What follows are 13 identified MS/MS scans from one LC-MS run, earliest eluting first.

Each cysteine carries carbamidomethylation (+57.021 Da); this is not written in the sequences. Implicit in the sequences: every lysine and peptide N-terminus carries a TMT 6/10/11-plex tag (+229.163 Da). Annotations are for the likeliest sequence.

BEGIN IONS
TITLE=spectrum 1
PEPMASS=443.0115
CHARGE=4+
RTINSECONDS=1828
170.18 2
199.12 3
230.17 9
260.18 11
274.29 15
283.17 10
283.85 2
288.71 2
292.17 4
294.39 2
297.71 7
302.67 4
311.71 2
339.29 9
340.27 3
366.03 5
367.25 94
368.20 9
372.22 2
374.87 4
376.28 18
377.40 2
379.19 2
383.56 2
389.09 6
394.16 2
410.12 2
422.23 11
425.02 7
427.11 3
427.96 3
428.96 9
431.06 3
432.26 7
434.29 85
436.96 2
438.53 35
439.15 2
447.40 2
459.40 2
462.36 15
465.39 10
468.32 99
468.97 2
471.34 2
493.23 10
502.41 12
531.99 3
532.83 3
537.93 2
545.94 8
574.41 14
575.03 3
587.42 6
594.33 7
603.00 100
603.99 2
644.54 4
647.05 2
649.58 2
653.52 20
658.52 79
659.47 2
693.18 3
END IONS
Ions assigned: b3 2+ (283.17); a1 (339.29); b1 (367.25); b1 isotope (368.20); y1 (376.28); y1 isotope (377.40); y5 2+ (428.96); prec-H2O 4+ (438.53); b11 3+ (465.39); y11 3+ (468.32); y6 2+ (502.41); y7 2+ (545.94); y8 2+ (574.41); y3 (587.42); y9 2+ (603.00); y10 2+ (653.52)
Sequences that fit:
- HPTGGSFIRPNK (prob. 99%)

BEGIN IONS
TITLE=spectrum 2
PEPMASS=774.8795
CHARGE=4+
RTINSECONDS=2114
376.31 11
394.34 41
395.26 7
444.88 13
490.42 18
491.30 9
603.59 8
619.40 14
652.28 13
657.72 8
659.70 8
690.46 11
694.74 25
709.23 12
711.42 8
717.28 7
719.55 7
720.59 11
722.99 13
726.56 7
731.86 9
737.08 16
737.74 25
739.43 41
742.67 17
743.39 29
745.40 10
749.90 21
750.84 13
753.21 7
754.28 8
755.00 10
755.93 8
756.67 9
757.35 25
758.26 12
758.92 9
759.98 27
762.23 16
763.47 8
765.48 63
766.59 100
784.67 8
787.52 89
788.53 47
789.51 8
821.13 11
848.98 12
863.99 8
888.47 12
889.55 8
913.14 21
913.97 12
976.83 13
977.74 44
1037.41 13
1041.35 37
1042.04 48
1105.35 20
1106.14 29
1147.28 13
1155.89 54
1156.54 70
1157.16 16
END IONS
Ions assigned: y1 (376.31); y5 2+ (394.34); y6 2+ (444.88); y2 (490.42); y3 (619.40); y4 (690.46); b4 (719.55); y11 2+ (765.48); b11 2+ (784.67); y5 (787.52); y5 isotope (788.53); b12 2+ (848.98); y6 (888.47); y6 isotope (889.55); b13 2+ (913.14); b15 2+ (1041.35); b16 2+ or b7 (1105.35); b17 2+ (1155.89)
Sequences that fit:
- M(+15.99)QVDQEEPHVEEQQQQTPAENK (prob. 99%)

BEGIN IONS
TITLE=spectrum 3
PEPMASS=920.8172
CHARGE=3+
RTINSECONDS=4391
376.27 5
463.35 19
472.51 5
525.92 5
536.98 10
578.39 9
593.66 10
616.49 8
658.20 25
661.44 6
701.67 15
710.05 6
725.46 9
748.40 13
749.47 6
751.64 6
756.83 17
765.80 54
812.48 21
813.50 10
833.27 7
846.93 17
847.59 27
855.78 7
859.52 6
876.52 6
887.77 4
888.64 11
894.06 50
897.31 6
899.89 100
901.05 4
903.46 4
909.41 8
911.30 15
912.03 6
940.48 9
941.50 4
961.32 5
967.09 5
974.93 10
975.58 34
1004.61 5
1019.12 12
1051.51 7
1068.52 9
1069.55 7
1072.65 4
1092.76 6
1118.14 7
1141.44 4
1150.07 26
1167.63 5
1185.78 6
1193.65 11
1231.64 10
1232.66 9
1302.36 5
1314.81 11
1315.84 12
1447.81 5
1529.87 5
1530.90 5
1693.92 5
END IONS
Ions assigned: y1 (376.27); y2 (463.35); b4 2+ (472.51); b5 2+ (536.98); y3 (578.39); b6 2+ (593.66); y8 2+ (616.49); b7 2+ (658.20); b8 2+ (701.67); y4 (725.46); b9-H2O 2+ or b9-NH3 2+ (756.83); b9 2+ (765.80); y5 (812.48); y5 isotope (813.50); b10 2+ (846.93); y13 2+ (909.41); b11 2+ (911.30); y6 (940.48); y6 isotope (941.50); b12 2+ (974.93); y7-NH3 (1051.51); y7 (1068.52); y7 isotope (1069.55); b5 (1072.65); b6 (1185.78); y8 (1231.64); y8 isotope (1232.66); b7 (1314.81); b9 (1529.87); b9 isotope (1530.90)
Sequences that fit:
- KINEELESQYQQSM(+15.99)DSK (prob. 99%)

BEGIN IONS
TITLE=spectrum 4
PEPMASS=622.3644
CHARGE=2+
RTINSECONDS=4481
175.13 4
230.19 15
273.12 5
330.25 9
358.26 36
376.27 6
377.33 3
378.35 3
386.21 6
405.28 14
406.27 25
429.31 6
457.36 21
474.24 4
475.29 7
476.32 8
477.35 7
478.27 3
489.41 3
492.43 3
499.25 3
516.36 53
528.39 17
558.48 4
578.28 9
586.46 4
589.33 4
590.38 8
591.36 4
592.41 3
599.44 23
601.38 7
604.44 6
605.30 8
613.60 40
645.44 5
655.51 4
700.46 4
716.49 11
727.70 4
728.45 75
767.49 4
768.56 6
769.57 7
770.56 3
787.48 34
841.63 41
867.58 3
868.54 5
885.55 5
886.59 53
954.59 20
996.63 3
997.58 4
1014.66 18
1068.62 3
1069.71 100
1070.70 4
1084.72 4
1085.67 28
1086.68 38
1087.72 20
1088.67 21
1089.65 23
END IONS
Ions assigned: y1 (175.13); y2-NH3 (273.12); a1 (330.25); b1 (358.26); y3-NH3 (386.21); a2 (429.31); b2 (457.36); y4-NH3 (499.25); y4 (516.36); b3 (528.39); b4 (599.44); prec-H2O 2+ (613.60); y5 (645.44); a5 (700.46); y6 (716.49); b5 (728.45); y7-H2O (769.57); y7-H2O isotope (770.56); y7 (787.48); b6 (841.63); y8-H2O (868.54); y8 (886.59); b7 (954.59); b8 (1069.71); b8 isotope (1070.70)
Sequences that fit:
- QVAAELLDR (prob. 99%)

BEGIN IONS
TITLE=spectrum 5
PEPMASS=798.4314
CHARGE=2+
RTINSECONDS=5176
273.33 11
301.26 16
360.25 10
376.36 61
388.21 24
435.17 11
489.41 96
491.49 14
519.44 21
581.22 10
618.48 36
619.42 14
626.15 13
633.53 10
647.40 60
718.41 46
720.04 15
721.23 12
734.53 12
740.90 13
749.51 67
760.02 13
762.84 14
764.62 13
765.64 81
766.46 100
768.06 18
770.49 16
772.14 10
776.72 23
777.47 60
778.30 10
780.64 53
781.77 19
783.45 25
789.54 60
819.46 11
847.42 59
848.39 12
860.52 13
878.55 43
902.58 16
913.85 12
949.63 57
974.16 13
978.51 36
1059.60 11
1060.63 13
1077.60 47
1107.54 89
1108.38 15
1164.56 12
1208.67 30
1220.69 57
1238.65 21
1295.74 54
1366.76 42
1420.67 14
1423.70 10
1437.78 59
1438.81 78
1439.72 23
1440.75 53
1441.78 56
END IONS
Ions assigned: a1 (273.33); b1 (301.26); a2 (360.25); y1 (376.36); b2 (388.21); y2 (489.41); a3 (491.49); b3 (519.44); y3 (618.48); b4 (647.40); b5 (718.41); y4 (749.51); prec-H2O 2+ (789.54); a6 (819.46); b6 (847.42); b6 isotope (848.39); y5-H2O (860.52); y5 (878.55); y6 (949.63); b7 (978.51); y7-H2O (1059.60); y7-NH3 (1060.63); y7 (1077.60); b8 (1107.54); b8 isotope (1108.38); y8 (1208.67); b9 (1220.69); y9 (1295.74)
Sequences that fit:
- ASMQAEMELK (prob. 99%)

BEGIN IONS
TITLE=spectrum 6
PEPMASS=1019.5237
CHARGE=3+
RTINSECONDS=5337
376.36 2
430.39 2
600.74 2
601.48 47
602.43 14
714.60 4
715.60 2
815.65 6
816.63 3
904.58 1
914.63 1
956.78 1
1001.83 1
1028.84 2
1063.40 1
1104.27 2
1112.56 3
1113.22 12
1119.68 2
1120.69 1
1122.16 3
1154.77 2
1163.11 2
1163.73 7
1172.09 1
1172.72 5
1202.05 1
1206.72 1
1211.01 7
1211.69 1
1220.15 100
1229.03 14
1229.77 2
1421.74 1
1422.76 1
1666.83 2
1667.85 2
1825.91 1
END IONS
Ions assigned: y1 (376.36); b2 (430.39); y3 (601.48); y3 isotope (602.43); y4 (714.60); y4 isotope (715.60); y5 (815.65); y5 isotope (816.63); y6 (914.63); b23-H2O 2+ (1112.56); b9 (1119.68); b9 isotope (1120.69); b10 (1206.72); b25 2+ (1229.03); b13 (1421.74); b13 isotope (1422.76); b16 (1666.83); b16 isotope (1667.85)
Sequences that fit:
- LSPGNSGNYSSGASSASASGSSVTIPQK (prob. 90%)

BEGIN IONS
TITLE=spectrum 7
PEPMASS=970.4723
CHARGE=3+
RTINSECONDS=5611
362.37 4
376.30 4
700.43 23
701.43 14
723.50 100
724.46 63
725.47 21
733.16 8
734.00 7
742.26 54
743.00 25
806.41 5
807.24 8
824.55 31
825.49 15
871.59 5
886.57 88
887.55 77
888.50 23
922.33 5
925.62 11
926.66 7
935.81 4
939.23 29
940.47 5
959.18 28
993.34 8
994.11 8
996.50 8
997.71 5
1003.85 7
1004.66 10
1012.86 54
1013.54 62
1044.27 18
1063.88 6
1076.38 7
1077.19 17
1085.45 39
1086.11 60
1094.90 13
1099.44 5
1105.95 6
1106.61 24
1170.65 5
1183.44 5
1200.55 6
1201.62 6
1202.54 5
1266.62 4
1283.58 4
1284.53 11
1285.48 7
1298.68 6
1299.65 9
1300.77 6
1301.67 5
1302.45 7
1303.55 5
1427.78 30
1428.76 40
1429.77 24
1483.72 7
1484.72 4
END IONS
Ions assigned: y4 2+ (362.37); y1 (376.30); b5 (700.43); y4 (723.50); y11-H2O 2+ (733.16); y11 2+ (742.26); y12 2+ (806.41); y5 (824.55); y5 isotope (825.49); b6 (886.57); y6 (925.62); y6 isotope (926.66); y7 (996.50); y16 2+ (1012.86); b10 (1298.68); b11 (1427.78)
Sequences that fit:
- SLGNVWPGEEEPCNDATTPSYK (prob. 90%)

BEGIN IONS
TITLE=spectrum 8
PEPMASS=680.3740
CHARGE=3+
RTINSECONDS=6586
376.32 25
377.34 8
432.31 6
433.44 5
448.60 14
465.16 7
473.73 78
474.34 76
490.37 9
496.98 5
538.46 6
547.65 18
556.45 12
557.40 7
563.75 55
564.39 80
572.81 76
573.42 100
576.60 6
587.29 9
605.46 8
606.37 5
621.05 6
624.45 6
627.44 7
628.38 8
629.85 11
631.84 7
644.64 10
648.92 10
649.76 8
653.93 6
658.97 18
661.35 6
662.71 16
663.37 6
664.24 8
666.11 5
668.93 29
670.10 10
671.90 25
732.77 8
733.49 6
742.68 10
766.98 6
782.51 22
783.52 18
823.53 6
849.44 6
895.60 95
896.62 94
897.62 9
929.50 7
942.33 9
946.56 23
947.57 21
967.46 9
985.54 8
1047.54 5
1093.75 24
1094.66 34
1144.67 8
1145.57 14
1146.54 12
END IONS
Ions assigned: y1 (376.32); y1 isotope (377.34); y6 2+ (473.73); y2 (490.37); b7 2+ (496.98); b8 2+ (547.65); b3 (556.45); y8 2+ (572.81); y3 (605.46); b10-H2O 2+ (644.64); y11-H2O 2+ (733.49); y11 2+ (742.68); b5 (782.51); b13-H2O 2+ (823.53); y5 (849.44); b6 (895.60); y6-NH3 (929.50); y6 (946.56); y7 (1047.54); b8 (1093.75); y8 (1144.67)
Sequences that fit:
- INVPELPTPDEDNK (prob. 99%)

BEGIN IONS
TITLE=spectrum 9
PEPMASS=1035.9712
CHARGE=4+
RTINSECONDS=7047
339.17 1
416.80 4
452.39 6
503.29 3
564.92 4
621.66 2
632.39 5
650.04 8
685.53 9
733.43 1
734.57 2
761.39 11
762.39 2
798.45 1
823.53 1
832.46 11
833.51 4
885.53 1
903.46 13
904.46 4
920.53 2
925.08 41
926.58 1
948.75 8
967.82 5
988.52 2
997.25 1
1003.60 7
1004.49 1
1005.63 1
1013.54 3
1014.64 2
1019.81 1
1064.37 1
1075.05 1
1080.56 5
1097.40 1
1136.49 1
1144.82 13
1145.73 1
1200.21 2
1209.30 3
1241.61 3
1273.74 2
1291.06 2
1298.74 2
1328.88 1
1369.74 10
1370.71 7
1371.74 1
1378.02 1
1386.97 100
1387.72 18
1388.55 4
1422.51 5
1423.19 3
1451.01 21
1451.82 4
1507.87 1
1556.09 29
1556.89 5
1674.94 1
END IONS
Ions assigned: b7 2+ (452.39); b3 (503.29); b9 2+ (564.92); b4 (632.39); b11 2+ (650.04); b12 2+ (685.53); b5 (761.39); b5 isotope (762.39); b6 (832.46); b7 (903.46); b7 isotope (904.46); y24 3+ (925.08); y25 3+ (948.75); y26 3+ (967.82); a8 (1003.60); b8-H2O (1013.54); b8-H2O isotope (1014.64); y20 2+ (1144.82); y21 2+ (1209.30); b10 (1241.61); y22 2+ (1273.74); b11 (1298.74); b12 (1369.74); b12 isotope (1370.71); y24 2+ (1386.97); y25 2+ (1422.51); y26 2+ (1451.01); y28 2+ (1556.09)
Sequences that fit:
- SGEEEAAQPLGAPEEEPTDGQDASSHCLWVDEFAPR (prob. 90%)

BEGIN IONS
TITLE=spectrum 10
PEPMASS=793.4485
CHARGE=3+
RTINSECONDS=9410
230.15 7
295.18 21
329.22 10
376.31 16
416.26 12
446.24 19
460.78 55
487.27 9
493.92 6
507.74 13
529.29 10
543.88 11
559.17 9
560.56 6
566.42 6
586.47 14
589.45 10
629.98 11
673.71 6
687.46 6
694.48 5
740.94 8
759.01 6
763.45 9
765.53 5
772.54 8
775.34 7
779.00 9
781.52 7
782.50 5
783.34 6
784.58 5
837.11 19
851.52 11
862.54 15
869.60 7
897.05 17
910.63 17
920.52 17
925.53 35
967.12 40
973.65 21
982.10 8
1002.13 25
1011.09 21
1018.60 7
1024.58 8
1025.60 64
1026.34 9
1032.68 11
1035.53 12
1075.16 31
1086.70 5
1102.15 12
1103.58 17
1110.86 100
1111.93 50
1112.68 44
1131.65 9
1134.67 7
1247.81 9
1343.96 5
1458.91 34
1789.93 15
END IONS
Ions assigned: y3 2+ (295.18); b1 (329.22); y1 (376.31); b2 (416.26); y6 2+ (460.78); b3 (529.29); b9 2+ (566.42); b4 (586.47); y3 (589.45); y4-NH3 (687.46); b7-H2O (851.52); b7 (869.60); y14 2+ (897.05); y6 (920.52); y15 2+ (925.53); y16 2+ (982.10); b17 2+ (1002.13); y7-NH3 (1018.60); y17 2+ (1025.60); b8 (1032.68); y7 (1035.53); b9 (1131.65); y8 (1134.67); y9 (1247.81); b11 (1343.96); b12 (1458.91); b15 (1789.93)
Sequences that fit:
- VSLGPVSYVLVDSEDGRK (prob. 99%)

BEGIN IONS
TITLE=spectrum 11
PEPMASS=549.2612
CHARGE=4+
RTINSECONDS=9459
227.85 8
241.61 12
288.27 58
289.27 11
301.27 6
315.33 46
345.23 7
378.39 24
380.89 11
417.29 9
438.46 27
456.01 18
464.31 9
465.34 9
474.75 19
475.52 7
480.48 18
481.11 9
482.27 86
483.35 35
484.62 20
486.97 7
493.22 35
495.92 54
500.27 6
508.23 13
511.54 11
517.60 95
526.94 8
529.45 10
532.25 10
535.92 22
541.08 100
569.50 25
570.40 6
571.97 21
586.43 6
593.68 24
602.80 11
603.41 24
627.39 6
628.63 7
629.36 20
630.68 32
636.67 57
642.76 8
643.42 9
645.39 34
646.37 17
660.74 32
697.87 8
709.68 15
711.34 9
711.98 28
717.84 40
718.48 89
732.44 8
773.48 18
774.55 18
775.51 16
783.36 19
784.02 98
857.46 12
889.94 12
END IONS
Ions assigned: b2 2+ (241.61); y2 (288.27); b3 2+ (315.33); b1 (345.23); b4 2+ (380.89); y3 (417.29); b5 2+ (438.46); y7 2+ (456.01); b2-H2O (464.31); b2 (482.27); b2 isotope (483.35); b6 2+ (495.92); b10 3+ (517.60); y8 2+ (529.45); b7 2+ (569.50); y13 3+ (571.97); y9 2+ (602.80); y5-H2O (627.39); b3 (629.36); b13 3+ (636.67); b8 2+ (642.76); y5 (645.39); y5 isotope (646.37); y10 2+ (660.74); b9 2+ (711.34); y11 2+ (717.84); a4 (732.44); y6 (773.48); y12 2+ (783.36)
Sequences that fit:
- DHFMDDFFHQVEEIR (prob. 99%)

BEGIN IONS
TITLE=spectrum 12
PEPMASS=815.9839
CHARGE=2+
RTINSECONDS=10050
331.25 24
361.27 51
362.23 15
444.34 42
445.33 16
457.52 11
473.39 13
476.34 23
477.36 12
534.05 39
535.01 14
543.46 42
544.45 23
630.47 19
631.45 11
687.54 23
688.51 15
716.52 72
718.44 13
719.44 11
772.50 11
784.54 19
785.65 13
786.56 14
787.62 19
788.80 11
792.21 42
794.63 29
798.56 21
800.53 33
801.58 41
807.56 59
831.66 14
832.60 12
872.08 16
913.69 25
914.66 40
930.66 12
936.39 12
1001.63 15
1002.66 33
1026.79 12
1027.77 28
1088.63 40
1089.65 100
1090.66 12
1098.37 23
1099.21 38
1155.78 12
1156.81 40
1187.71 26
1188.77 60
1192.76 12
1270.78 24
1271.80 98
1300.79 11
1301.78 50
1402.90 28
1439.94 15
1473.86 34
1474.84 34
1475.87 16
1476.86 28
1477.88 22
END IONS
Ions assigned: b1 (331.25); y3 (361.27); y3 isotope (362.23); b2 (444.34); b2 isotope (445.33); y4 (476.34); b3 (543.46); b4 (630.47); b5 (687.54); y6 (718.44); b6 (800.53); b7 (913.69); y9 (1001.63); b8 (1026.79); y10 (1088.63); b9 (1155.78); y11 (1187.71); b10 (1270.78); y12 (1300.79)
Sequences that fit:
- TLVSGLLLEDSVR (prob. 99%)

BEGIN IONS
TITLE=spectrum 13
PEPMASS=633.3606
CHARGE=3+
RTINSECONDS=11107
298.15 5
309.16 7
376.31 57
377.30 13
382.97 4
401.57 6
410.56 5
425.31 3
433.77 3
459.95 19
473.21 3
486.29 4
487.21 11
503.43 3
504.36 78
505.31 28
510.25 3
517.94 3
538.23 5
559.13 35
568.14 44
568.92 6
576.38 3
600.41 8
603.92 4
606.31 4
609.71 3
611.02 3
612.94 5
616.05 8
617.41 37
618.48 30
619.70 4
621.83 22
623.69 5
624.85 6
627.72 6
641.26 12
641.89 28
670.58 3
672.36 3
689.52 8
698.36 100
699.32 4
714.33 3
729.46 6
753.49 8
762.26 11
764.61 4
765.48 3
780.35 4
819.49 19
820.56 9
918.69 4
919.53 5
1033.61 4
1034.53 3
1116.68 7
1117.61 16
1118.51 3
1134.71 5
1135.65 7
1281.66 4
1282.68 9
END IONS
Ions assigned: y1 (376.31); y1 isotope (377.30); b6 2+ (459.95); y2-NH3 (487.21); y2 (504.36); y2 isotope (505.31); b8-H2O 2+ (559.13); b8 2+ (568.14); y3-NH3 (600.41); y3 (617.41); b9 2+ (641.26); b4 (672.36); b10 2+ (698.36); b11 2+ (762.26); y4 (764.61); b5 (819.49); b5 isotope (820.56); b6 (918.69); b7 (1033.61); b8 (1134.71); b9 (1281.66)
Sequences that fit:
- LLDTM(+15.99)VDTFLQK (prob. 99%)

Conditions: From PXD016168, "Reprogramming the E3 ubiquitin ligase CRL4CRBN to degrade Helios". Sample: Homo sapiens. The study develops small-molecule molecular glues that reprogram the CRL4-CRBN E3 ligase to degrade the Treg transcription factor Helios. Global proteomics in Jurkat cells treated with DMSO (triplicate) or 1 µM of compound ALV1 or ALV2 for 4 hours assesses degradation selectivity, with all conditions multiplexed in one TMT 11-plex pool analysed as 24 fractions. Conditions of this sample: run type: fraction series; strain: Jurkat; material: cells; health: T-cell acute lymphoblastic leukemia cell line; time: 4 hours; tmt channels: vehicle (DMSO) x3, ALV1 1 µM, ALV2 1 µM; fraction: 23. The peptides come from proteins digested with trypsin. Fragmentation by CID; spectra measured on Orbitrap Fusion Lumos. Fragment tolerance: 0.5 m/z.